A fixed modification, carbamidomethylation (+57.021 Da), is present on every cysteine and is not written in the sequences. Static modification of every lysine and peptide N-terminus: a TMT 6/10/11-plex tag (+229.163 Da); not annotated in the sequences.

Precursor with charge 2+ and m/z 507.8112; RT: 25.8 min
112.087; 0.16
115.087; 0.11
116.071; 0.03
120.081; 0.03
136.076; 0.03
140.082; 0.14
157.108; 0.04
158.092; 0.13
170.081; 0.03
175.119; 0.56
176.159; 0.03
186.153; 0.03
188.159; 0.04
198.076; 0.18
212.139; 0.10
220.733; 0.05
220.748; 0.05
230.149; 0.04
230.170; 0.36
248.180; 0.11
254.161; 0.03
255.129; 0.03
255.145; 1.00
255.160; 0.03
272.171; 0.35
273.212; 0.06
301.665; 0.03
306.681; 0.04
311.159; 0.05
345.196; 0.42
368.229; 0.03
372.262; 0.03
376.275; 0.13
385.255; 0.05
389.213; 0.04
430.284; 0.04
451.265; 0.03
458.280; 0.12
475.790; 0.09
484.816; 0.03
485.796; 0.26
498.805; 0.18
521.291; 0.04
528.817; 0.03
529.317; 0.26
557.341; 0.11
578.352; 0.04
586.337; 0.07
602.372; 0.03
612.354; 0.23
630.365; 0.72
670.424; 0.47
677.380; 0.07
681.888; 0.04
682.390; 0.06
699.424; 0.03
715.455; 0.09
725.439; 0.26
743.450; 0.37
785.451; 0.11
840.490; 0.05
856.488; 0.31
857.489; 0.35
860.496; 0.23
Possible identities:
1. DLATIPR (confident)
Monoisotopic mass: 1013.6072 Da | Mass error: +0.6 ppm | Share of listed intensity explained: 65% | Backbone bonds with an ion: 6 of 6 | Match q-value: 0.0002 | Neutral mass: 1013.608 Da | Order taken from the database: none
What each peak is: y2-17 (255.145); b4 (630.365); y1 (175.119); y6 (670.424); b1 (345.196); b5 (743.450); intact tag (230.170); y2 (272.171); b3 (529.317); b5-18 (725.439); b4-18 (612.354); precursor-18(2+) (498.805); immonium R-17 (112.087); y1-17 (158.092); b2 (458.280); y5 (557.341); a5 (715.455); y3 (385.255); a2 (430.284); y1-18 (157.108); a4 (602.372); y2-18 (254.161); y3-17 (368.229)

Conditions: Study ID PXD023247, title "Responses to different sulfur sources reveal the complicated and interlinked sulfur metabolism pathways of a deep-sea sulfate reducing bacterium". The biological source of the sample is Oceanidesulfovibrio marinus. Recorded for this sample: run type: fraction series; strain: CS1; material: cells. enzyme=trypsin. Acquired on Q Exactive Plus with HCD.